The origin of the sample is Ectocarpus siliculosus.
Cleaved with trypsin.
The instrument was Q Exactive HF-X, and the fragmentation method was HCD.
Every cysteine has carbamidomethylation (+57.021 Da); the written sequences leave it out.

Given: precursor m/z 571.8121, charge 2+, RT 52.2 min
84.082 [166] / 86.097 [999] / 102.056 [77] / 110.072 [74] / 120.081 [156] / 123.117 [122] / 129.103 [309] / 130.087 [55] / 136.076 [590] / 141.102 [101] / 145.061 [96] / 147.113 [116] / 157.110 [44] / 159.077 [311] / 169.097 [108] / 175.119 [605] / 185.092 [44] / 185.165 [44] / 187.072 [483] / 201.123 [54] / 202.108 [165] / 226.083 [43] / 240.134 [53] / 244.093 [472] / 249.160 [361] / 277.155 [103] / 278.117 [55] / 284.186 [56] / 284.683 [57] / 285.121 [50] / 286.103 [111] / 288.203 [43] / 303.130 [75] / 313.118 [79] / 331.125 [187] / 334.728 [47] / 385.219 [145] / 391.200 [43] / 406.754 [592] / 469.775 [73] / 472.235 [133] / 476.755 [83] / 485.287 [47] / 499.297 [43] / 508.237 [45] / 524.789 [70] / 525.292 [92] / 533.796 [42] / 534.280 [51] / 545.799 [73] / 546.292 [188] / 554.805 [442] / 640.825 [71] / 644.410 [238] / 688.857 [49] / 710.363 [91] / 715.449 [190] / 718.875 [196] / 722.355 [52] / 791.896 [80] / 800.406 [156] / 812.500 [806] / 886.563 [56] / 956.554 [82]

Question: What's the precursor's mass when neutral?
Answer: 1141.610 Da, i.e. (m/z − 1.00728) × 2.

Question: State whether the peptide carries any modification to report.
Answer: No modification to report.

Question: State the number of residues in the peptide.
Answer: 12 amino acid residues.

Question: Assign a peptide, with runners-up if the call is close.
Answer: DAGSPAGSLVIR
Confidence: 0.99

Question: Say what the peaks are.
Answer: 86.10 imm(L/I) | 812.50 y(8) | 175.12 y(1) | 406.75 y(8)^2 | 187.07 b(2) | 244.09 b(3) | 159.08 a(2) | 644.41 y(6) | 715.45 y(7) | 331.13 b(4) | 169.10 int(PA) | 141.10 int(PA-28) | 145.06 int(GS) | 956.55 y(10) | 313.12 b(4)-18 | 303.13 a(4) | 469.78 y(10)-18^2 | 201.12 int(SL) | 157.11 y(1)-18 | 185.09 int(SP) | 226.08 b(3)-18 | 288.20 y(2)

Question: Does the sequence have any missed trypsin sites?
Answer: No missed cleavages.

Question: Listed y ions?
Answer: y1, y2, y6, y7, y8 and y10.